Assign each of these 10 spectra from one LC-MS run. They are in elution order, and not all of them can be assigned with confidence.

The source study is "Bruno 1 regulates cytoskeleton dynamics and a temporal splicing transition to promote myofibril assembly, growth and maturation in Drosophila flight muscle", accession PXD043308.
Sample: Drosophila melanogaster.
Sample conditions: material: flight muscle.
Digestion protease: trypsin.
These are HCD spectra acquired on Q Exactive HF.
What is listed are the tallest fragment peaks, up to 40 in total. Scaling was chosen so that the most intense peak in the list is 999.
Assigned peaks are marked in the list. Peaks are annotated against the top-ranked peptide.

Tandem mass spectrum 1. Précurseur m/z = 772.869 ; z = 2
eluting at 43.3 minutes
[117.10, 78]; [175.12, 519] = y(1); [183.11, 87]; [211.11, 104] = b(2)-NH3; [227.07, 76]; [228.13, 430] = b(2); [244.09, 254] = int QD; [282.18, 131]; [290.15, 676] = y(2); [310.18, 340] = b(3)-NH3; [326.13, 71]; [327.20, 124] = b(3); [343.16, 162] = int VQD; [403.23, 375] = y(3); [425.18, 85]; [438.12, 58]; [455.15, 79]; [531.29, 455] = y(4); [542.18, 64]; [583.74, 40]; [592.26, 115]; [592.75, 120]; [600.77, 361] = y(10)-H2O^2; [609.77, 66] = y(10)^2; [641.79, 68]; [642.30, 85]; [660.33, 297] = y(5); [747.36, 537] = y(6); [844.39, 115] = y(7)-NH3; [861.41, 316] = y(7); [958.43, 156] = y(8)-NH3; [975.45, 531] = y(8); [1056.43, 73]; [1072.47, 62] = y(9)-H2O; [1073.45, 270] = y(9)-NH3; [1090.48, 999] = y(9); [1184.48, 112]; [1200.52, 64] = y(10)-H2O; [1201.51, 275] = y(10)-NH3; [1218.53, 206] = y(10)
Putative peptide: QVVQDNNSEQIDR
ID confidence: 0.75
Measured neutral mass: 1543.723 Da

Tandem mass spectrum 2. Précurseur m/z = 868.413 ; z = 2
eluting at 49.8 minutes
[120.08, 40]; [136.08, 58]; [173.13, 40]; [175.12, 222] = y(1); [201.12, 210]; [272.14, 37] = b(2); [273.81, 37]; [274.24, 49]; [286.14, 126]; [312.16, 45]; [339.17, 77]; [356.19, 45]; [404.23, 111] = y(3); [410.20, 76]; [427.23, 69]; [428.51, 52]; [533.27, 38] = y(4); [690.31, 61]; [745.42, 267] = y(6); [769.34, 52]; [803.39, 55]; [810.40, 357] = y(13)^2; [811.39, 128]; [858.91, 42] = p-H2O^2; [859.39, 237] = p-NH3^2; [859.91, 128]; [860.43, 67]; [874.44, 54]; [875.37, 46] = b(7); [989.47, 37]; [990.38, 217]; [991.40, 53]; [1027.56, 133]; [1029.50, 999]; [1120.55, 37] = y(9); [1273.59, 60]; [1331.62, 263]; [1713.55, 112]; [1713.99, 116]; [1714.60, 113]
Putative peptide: DRQQSMEDLVEQTR selected as M+1
ID confidence: 0.99
Modified residues: none | Bonds covered: 8 of 13 | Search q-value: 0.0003 | Protein match: Muscle-specific protein 300 kDa (Msp300, M9MRD1) | Measured neutral mass: 1734.811 Da (M+1 peak) | Residues the ladder does not order: Q3-S5, M6-E7, L9-V10, Q12-T13

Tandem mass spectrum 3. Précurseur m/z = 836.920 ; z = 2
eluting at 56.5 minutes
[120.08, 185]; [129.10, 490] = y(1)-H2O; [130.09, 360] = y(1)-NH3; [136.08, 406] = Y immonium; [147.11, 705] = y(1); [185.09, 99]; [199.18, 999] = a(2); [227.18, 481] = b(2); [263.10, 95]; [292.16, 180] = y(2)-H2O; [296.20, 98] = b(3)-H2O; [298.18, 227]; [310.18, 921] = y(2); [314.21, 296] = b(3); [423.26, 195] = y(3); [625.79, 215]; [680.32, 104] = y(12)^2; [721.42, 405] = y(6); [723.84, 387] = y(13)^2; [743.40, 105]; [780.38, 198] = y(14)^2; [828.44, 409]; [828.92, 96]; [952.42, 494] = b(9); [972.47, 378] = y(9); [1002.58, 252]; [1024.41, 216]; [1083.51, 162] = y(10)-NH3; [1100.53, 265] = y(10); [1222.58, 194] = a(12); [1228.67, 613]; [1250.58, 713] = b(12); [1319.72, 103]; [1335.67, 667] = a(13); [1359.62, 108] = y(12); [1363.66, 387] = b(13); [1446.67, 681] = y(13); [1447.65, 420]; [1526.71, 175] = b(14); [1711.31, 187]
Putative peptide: IISMQQGGDLGQIYK, carrying a sodium ion in place of a proton (+21.982 Da) at an undetermined site
ID confidence: 0.90
Protein match: Arginine kinase 1 (Argk1, P48610) | Measured neutral mass: 1671.825 Da

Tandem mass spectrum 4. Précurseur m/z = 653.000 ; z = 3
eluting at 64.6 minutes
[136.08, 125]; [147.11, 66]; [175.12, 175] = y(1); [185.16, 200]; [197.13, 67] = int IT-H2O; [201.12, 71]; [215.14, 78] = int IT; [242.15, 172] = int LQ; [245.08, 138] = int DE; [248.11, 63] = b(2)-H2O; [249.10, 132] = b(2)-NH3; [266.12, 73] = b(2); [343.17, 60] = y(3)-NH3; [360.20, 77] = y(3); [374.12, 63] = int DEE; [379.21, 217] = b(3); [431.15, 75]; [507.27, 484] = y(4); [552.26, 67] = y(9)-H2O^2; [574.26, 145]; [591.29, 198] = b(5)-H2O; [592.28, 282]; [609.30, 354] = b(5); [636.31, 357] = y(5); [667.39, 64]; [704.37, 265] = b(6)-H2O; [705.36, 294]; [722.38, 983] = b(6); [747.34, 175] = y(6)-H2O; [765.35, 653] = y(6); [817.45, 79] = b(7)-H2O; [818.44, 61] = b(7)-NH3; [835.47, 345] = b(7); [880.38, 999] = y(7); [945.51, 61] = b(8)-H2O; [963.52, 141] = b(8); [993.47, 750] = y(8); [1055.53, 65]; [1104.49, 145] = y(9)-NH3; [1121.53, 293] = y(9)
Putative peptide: QHITELLQLDEEFNAR selected as M+1
ID confidence: 0.99
Modified residues: none | Bonds covered: 12 of 15 | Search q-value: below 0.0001 | Measured neutral mass: 1955.978 Da (M+1 peak) | Residues the ladder does not order: Q1-H2, T4-E5, N14-A15

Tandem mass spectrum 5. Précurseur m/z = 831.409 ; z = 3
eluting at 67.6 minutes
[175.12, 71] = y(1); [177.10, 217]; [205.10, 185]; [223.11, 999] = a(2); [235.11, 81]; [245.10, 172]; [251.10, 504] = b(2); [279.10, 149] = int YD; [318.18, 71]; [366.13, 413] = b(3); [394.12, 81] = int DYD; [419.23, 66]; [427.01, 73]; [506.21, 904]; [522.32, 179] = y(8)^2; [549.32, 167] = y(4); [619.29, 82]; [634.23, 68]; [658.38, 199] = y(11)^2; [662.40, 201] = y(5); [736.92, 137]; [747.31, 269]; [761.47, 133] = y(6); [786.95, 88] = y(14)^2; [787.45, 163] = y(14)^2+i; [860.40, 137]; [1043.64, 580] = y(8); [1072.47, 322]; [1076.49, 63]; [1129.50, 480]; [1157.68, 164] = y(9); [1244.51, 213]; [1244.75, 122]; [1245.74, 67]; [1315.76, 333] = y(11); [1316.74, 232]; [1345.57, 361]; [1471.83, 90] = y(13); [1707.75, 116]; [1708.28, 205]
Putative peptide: SYDYDFETGVASNPK(cam)VIFNLR
ID confidence: 0.75
Measured neutral mass: 2491.205 Da

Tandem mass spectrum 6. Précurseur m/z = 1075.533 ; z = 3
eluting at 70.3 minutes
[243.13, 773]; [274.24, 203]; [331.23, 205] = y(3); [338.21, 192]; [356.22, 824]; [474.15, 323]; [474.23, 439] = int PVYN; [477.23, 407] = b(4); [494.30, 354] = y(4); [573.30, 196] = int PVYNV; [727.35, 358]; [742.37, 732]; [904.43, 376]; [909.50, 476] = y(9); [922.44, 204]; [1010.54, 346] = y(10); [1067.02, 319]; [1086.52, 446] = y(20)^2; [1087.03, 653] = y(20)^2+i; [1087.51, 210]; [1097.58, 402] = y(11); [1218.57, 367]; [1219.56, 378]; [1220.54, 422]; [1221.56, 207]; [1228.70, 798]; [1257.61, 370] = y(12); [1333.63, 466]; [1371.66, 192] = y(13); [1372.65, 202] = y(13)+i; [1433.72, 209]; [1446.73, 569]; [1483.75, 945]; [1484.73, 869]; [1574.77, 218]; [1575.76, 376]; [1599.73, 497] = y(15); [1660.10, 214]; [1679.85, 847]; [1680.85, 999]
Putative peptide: AIYEVGM(ox)TGIPVYNVNNNC(cam)STGSSALYLAK selected as M+2
ID confidence: 0.90
Modified residues: oxidation on M7 and carbamidomethylation on C19 | Bonds covered: 10 of 29 | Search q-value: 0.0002 | Measured neutral mass: 3223.577 Da (M+2 peak) | Residues the ladder does not order: A1-E4, V5-I10, P11-V15, G22-L26, L28-K30

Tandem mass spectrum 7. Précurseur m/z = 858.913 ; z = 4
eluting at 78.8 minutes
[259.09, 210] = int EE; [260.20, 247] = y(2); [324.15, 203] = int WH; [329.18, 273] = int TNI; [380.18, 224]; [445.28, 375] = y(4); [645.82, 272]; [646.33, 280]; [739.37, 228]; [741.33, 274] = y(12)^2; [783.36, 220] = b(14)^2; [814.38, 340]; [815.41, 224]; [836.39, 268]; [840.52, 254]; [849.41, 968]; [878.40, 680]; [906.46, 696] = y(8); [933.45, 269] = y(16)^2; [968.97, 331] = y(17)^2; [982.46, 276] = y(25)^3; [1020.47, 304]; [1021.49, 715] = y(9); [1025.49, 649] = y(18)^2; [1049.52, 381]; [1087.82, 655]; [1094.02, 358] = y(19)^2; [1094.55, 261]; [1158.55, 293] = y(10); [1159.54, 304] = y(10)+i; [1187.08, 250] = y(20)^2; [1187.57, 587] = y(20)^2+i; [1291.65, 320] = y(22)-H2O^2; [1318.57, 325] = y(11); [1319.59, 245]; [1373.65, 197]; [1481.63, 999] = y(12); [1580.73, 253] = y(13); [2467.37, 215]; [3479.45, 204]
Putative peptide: VAGEEDETNIWHLATAIVYC(cam)HDGQFENALK selected as M+2
ID confidence: 0.90
Modified residues: carbamidomethylation on C20 | Bonds covered: 14 of 29 | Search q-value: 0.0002 | Protein match: Coatomer subunit epsilon (epsilonCOP, Q9Y0Y5) | Measured neutral mass: 3431.623 Da (M+2 peak) | Residues the ladder does not order: V1-E5, D6-I10, T15-I17, G23-E26, N27-A28, L29-K30

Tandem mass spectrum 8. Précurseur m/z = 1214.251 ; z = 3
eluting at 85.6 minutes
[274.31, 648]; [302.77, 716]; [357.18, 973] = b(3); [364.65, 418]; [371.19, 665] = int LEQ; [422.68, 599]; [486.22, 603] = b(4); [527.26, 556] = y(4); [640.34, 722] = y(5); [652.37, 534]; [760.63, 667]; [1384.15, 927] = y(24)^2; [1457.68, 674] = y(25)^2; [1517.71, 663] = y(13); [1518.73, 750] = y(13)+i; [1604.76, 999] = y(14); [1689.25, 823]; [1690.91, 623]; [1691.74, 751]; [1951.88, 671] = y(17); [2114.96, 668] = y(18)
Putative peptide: NELEQLFPQ(deam)LELAYSMESPENGYFAVLHENK
ID confidence: 0.60
Competing matches: NELEQLFPQLELAYSMESPENGYFAVLHENK selected as M+1 (prob. 0.20); NELEQLFPQLELAYSMESPEN(deam)GYFAVLHENK (prob. 0.05)
Either deamidation, or the instrument picked a heavier isotope.
Protein match: Spermine synthase, isoform D (Sms, X2JGL7) | Measured neutral mass: 3639.731 Da

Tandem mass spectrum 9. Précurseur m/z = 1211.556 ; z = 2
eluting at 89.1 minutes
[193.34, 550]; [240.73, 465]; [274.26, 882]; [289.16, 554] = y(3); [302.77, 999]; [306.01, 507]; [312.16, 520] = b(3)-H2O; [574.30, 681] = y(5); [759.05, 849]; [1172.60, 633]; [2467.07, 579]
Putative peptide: VTEFGIDSTNMFGFWDWVGGR selected as M+1
ID confidence: 0.60
Measured neutral mass: 2421.097 Da (M+1 peak)

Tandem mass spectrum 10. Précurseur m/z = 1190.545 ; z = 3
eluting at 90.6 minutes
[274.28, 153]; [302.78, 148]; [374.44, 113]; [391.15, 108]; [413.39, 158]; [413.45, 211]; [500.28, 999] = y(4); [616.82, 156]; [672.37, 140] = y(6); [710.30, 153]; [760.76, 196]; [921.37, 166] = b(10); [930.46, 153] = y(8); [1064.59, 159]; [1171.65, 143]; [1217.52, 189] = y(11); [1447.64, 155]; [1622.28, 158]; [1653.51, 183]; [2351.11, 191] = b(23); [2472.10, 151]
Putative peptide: SQGGQSGGFDPSIIGNVLEMFTQGDDEEATPQQK selected as M+2
ID confidence: 0.40
Competing matches: SQGGQSGGFDPSIIGN(deam)VLEMFTQGDDEEATPQQK selected as M+1 (prob. 0.10); SQGGQSGGFDPSIIGNVLEMFTQ(deam)GDDEEATPQQK selected as M+1 (prob. 0.10)
Either deamidation, or the instrument picked a heavier isotope.
Measured neutral mass: 3568.613 Da (M+2 peak)